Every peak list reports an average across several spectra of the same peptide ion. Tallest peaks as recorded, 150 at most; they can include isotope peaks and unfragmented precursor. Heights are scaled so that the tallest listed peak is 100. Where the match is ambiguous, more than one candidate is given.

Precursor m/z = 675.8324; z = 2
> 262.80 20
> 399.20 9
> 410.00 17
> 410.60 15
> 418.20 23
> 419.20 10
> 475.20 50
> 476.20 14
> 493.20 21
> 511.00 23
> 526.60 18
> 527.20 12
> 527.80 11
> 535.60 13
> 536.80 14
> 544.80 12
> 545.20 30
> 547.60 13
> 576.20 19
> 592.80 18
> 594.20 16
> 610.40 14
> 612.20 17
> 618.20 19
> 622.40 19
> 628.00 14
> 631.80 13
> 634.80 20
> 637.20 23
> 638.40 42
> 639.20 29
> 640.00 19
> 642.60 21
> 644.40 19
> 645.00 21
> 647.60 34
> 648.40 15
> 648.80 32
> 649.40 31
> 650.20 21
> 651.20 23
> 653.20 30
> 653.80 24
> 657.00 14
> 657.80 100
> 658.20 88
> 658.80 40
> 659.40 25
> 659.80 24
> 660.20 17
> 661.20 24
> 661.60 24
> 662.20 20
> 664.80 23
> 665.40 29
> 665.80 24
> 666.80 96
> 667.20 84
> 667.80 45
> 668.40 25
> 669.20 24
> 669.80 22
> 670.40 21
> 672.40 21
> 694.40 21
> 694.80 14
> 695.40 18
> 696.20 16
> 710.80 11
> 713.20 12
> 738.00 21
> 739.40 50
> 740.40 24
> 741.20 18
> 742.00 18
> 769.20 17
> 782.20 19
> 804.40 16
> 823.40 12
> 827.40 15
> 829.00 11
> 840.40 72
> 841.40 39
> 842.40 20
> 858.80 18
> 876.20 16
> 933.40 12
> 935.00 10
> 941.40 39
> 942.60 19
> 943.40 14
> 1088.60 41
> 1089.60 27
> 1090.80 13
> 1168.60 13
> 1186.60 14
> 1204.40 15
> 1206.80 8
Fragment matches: 418.20: y(4) | 475.20: y(5) +G | 638.40: y(6) +Y | 739.40: y(7) +T | 840.40: y(8) +T | 941.40: y(9) +T | 1088.60: y(10) +F | 410.00: b(3) +FDF | 511.00: b(4) +T | 612.20: b(5) +T | 713.20: b(6) +T | 933.40: b(8) +YG | 1204.40: b(11) +SLA | 493.20: b(4)-18 | 594.20: b(5)-18 | 1186.60: b(11)-18 or y(11)-17 | 666.80: p-18(2+) | 476.20: y(5) M+1 | 740.40: y(7) M+1 | 841.40: y(8) M+1 | 942.60: y(9) M+1 | 1089.60: y(10) M+1
Putative peptide: FDFTTTYGSLAK
Est. probability: 99%
Other possibilities: n/a
Modified residues: none | Molecular formula: C63H91N13O20 | Monoisotopic mass: 1349.6503 Da | Residues whose order the peaks leave open: F1-D2, S9-A11

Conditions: The sample was obtained from Danio rerio. The fragments were produced by CID. Fragment masses are of low resolution, good to about 0.5 m/z.